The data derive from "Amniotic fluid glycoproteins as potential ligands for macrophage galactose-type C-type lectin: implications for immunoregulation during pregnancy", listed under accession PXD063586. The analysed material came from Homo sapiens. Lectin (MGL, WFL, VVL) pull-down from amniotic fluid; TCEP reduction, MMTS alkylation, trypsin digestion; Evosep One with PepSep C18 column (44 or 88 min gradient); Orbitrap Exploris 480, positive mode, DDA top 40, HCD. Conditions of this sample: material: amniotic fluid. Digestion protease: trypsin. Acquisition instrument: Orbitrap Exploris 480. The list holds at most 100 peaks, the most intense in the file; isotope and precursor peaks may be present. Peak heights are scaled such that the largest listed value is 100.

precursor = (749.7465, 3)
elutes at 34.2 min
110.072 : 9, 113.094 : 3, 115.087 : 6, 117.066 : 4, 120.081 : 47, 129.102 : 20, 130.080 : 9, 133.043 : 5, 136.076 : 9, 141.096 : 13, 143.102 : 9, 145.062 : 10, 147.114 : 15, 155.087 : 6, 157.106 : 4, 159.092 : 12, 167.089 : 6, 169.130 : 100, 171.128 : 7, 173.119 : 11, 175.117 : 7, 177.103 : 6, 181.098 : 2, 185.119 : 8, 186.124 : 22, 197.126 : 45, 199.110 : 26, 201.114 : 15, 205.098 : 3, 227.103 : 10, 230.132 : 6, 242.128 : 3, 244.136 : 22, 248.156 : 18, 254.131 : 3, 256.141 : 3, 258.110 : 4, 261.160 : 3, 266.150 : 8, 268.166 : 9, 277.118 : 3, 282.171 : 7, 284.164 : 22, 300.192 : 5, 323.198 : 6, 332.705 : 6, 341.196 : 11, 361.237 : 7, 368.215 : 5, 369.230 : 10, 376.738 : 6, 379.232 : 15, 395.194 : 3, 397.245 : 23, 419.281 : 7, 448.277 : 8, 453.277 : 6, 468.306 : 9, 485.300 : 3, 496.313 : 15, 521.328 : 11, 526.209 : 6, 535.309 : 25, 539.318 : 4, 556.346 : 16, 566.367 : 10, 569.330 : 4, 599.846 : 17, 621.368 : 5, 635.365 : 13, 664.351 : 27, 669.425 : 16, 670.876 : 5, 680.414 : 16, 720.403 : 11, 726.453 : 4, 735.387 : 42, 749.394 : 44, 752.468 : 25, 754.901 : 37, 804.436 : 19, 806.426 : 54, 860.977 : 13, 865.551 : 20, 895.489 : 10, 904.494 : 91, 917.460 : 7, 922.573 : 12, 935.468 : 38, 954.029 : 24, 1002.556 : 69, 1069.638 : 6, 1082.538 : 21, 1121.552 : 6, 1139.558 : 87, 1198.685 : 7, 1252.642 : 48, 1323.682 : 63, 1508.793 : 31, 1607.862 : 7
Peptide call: SGVPVSLVK[Carbamidomethyl]ALGFEAAESSLTK
Probability: 0.90
Not ruled out: none close
Theoretical neutral mass: 2246.2158 Da
Bonds covered: 18 of 21
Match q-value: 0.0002
Measured neutral mass: 2246.218 Da
Order not fixed by the main ion series: S1-G2, S19-T21
Ion assignments: a2+ (117.066), imm F (120.081), y1-H2O+ (129.102), b2+ (145.062), y1+ (147.114), internal GF-CO (177.103), internal VP (197.126), internal GF (205.098), internal FE (277.118), internal VSL (300.192), internal PVSL (397.245), y4+ (448.277), internal PVSLV (496.313), y5+ (535.309), y6+ (664.351), y7+ (735.387), y14++ (754.901), y15++ (804.436), y8+ (806.426), y16++ (860.977), y17-H2O++ (895.489), y17++ (904.494), y9-H2O+ (917.460), y9+ (935.468), y18++ (954.029), y19++ (1002.556), y10+ (1082.538), y11-H2O+ (1121.552), y11+ (1139.558), y12+ (1252.642), y13+ (1323.682), y14+ (1508.793), y15+ (1607.862)